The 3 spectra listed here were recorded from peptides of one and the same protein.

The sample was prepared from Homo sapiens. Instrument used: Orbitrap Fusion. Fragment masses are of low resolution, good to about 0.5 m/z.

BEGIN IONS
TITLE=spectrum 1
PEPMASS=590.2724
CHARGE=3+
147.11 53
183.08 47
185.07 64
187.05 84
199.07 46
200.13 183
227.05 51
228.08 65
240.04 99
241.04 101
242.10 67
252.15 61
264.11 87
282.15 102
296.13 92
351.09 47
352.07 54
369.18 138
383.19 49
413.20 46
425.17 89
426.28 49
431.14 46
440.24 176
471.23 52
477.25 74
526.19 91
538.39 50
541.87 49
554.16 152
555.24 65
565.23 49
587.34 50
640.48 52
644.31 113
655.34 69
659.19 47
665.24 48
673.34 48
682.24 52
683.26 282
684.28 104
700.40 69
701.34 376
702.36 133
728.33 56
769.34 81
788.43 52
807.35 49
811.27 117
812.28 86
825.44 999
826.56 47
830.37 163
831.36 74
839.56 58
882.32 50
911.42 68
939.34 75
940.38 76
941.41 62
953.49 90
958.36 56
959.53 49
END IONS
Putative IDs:
  R[Label:13C(6)15N(4)]EEEEQQEGGFASPR[Label:13C(6)15N(4)] - confident
Annotated peaks: 185.07 y1; 264.11 y2-18; 282.15 y2; 296.13 b2; 369.18 y3; 425.17 b3; 440.24 y4; 554.16 b4 or b9-18(2+); 587.34 y5; 644.31 y6; 683.26 b5; 684.28 b5 M+1; 701.34 y7; 702.36 y7 M+1; 811.27 b6; 830.37 y8; 831.36 y8 M+1; 939.34 b7; 940.38 y9-18; 958.36 y9

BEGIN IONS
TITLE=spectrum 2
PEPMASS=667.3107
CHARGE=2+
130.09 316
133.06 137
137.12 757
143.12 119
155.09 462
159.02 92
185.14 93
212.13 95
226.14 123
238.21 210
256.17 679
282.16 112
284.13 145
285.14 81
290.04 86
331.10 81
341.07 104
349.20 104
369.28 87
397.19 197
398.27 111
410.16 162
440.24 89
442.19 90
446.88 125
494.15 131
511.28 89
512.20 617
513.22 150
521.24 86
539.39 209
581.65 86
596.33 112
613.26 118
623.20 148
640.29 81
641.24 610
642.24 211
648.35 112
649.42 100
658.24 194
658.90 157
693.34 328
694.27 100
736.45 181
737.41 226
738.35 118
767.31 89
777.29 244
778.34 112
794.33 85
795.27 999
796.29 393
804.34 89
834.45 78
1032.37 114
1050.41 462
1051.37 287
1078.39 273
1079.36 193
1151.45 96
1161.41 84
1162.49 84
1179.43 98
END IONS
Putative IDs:
  R[Label:13C(6)15N(4)]DDDEPGPWTK[Label:13C(6)15N(2)] - confident
Annotated peaks: 137.12 y1-18; 155.09 y1; 159.02 imm W; 238.21 y2-18; 256.17 y2; 282.16 b2; 397.19 b3; 442.19 y3; 446.88 b8(2+); 494.15 b4-18; 512.20 b4; 513.22 b4 M+1; 539.39 y4; 596.33 y5; 613.26 a5; 623.20 b5-18; 641.24 b5; 642.24 b5 M+1; 658.24 prec-18(2+); 693.34 y6; 694.27 y6 M+1; 767.31 a7; 777.29 b7-18; 778.34 b7-18 M+1; 795.27 b7; 796.29 b7 M+1; 1078.39 b9; 1079.36 b9 M+1; 1151.45 a10; 1161.41 b10-18; 1179.43 b10

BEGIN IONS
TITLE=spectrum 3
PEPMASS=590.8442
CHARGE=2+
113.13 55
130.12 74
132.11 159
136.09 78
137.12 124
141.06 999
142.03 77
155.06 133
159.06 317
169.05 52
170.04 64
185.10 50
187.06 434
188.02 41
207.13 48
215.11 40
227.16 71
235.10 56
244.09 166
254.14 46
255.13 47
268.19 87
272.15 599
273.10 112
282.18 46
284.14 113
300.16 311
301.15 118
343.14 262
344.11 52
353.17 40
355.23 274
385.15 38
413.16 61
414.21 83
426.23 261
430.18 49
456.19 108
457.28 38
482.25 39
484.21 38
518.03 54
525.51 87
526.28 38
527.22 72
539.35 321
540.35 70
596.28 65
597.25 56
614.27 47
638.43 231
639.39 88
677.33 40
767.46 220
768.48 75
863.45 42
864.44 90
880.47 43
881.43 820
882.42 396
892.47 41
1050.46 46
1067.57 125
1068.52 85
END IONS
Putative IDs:
  LWNEVLASLK[Label:13C(6)15N(2)] - confident
Annotated peaks: 137.12 y1-18; 155.06 y1; 159.06 imm W; 268.19 y2; 272.15 a2; 282.18 b2-18; 300.16 b2; 355.23 y3; 414.21 b3; 426.23 y4; 525.51 y9-18(2+); 539.35 y5; 540.35 y5 M+1; 614.27 a5; 638.43 y6; 639.39 y6 M+1; 767.46 y7; 768.48 y7 M+1; 863.45 y8-18; 864.44 y8-17; 881.43 y8; 882.42 y8 M+1; 1050.46 y9-17; 1067.57 y9; 1068.52 y9 M+1

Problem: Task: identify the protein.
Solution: E3 ubiquitin-protein ligase UHRF1 (UHRF1, Q96T88).

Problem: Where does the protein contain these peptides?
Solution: RDDDEPGPWTK (582-592), REEEEQQEGGFASPR (627-641), LWNEVLASLK (693-702).

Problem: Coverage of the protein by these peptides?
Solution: The covered part amounts to 36 of 793 residues (5%).